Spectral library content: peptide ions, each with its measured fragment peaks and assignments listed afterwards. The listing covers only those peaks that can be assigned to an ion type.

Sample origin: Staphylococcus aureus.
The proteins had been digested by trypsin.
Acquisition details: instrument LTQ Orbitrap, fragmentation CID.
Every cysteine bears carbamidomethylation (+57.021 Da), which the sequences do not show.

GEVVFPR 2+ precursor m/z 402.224
- 159.077 : 59 a2
- 175.119 : 11 y1
- 187.072 : 315 b2
- 199.144 : 21 int(VV)
- 258.145 : 86 a3
- 272.172 : 116 y2
- 286.140 : 539 b3
- 309.193 : 452 y5++
- 357.214 : 85 a4
- 385.209 : 717 b4
- 393.219 : 533 precursor-H2O++
- 419.241 : 950 y3
- 504.280 : 15 a5
- 518.309 : 999 y4
- 532.277 : 86 b5
- 617.377 : 693 y5
How sure: secure

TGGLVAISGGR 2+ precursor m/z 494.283
- 159.077 : 19 b2
- 216.098 : 122 b3
- 232.142 : 35 y2
- 289.162 : 368 y3
- 301.188 : 216 a4
- 311.171 : 55 b4-H2O
- 329.182 : 395 b4
- 376.194 : 538 y4
- 400.256 : 83 a5
- 410.240 : 132 b5-H2O
- 428.251 : 767 b5
- 481.277 : 168 b6-H2O
- 489.278 : 349 y5
- 560.315 : 999 y6
- 584.378 : 19 a7
- 594.358 : 29 b7-H2O
- 612.373 : 194 b7
- 659.384 : 520 y7
- 681.391 : 22 b8-H2O
- 699.404 : 125 b8
- 829.484 : 35 y9
How sure: secure

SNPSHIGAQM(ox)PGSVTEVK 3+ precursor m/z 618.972
- 202.082 : 52 b2
- 246.181 : 15 y2
- 408.727 : 118 y8++
- 437.712 : 16 b9-H2O++
- 438.206 : 21 b9-NH3++
- 446.717 : 24 b9++
- 476.272 : 15 y4
- 482.245 : 63 y9++
- 511.230 : 95 b10-H2O++
- 511.724 : 158 b10-NH3++
- 520.235 : 290 b10++
- 546.275 : 39 y10++
- 551.947 : 290 y16+++
- 575.340 : 16 y5
- 597.639 : 80 precursor-CH4SO+++
- 610.302 : 25 y12++
- 636.309 : 12 b6
- 662.371 : 21 y6
- 666.845 : 25 y13++
- 719.393 : 27 y7
- 735.374 : 15 y14++
- 764.367 : 22 b8
- 778.891 : 19 y15++
- 796.363 : 11 b16-H2O++
- 796.860 : 13 b16-NH3++
- 798.434 : 17 y8-H2O
- 805.367 : 52 b16++
- 816.445 : 481 y8
- 818.413 : 31 y16-H2O++
- 818.910 : 65 y16-NH3++
- 827.416 : 999 y16++
- 854.900 : 21 b17++
- 875.399 : 15 b9-NH3
- 892.426 : 46 b9
- 963.480 : 42 y9
- 1022.441 : 13 b10-NH3
- 1039.462 : 60 b10
How sure: secure

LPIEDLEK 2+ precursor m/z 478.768
- 183.149 : 33 a2
- 211.144 : 62 b2
- 373.701 : 61 y6++
- 389.240 : 66 y3
- 422.227 : 999 y7++
- 504.266 : 34 y4
- 568.295 : 58 b5
- 633.308 : 95 y5
- 746.392 : 324 y6
- 810.425 : 29 b7
- 843.445 : 189 y7
How sure: secure